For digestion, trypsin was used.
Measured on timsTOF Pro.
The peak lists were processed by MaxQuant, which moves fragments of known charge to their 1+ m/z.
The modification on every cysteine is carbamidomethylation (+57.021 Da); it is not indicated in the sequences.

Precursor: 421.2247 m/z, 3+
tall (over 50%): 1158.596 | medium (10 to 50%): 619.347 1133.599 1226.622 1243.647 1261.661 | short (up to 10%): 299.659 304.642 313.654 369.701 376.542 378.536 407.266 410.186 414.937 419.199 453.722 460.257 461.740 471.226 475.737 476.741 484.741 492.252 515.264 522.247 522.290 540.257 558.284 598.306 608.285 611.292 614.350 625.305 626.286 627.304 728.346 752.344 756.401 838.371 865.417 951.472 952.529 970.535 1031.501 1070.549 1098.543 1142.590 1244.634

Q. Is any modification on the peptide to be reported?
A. Yes, as follows: hydroxyisobutyrylation on K3.

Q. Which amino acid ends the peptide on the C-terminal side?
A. It is lysine (K).

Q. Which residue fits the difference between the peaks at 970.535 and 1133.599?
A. Delta = 163.064; match: tyrosine (Y) (residue mass 163.063).

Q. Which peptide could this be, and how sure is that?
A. QYK(+86.04)HPDIFK
Match confidence: highly likely

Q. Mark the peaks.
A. 407.266 -> y3; 522.290 -> y4; 619.347 -> y5; 756.401 -> y6; 970.535 -> y7; 1133.599 -> y8; 378.536 -> y8^3+; 484.741 -> b7^2+; 558.284 -> b8^2+; 369.701 -> y6-H2O^2+; 952.529 -> y7-H2O; 625.305 -> b4-H2O; 626.286 -> b4-NH3; 313.654 -> b4-NH3^2+; 838.371 -> b6-NH3; 419.199 -> b6-H2O^2+; 951.472 -> b7-NH3; 475.737 -> b7-H2O^2+; 1098.543 -> b8-NH3; 1261.661 -> precursor; 515.264 -> YK(+86.04)H internal